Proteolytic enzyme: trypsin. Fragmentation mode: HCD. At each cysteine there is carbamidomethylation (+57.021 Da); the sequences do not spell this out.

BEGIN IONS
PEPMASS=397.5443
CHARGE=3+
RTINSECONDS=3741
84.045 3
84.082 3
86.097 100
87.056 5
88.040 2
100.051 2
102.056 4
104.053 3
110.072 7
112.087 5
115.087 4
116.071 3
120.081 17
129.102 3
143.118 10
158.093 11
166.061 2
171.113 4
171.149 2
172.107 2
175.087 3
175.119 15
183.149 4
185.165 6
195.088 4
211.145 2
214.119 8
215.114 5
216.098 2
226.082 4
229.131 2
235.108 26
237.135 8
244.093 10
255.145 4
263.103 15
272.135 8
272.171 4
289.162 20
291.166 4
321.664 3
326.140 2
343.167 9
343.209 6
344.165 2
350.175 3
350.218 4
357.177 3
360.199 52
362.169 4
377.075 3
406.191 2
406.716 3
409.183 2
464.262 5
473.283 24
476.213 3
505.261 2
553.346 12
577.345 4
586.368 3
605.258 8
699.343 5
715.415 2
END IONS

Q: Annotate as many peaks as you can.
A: y1 175.12, y3 289.16, y4 360.20, y5 473.28, y6 586.37, y7 715.42, b2 263.10, b3 362.17, b4 476.21, b5 605.26, y1-NH3 158.09, y2-NH3 215.11, y3-NH3 272.14, y8-NH3++ 406.72, b3-H2O 344.17, a1 88.04, a2 235.11, int. VN 214.12, int. NE-CO 216.10, int. NE-H2O 226.08, int. NE 244.09, int. NEL 357.18, imm. E-H2O 84.05, imm. L/I 86.10, imm. N 87.06, imm. E 102.06, imm. R-NH3 112.09, imm. F 120.08

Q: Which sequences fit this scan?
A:
1. DFVNELIAGGR (confidence 99%)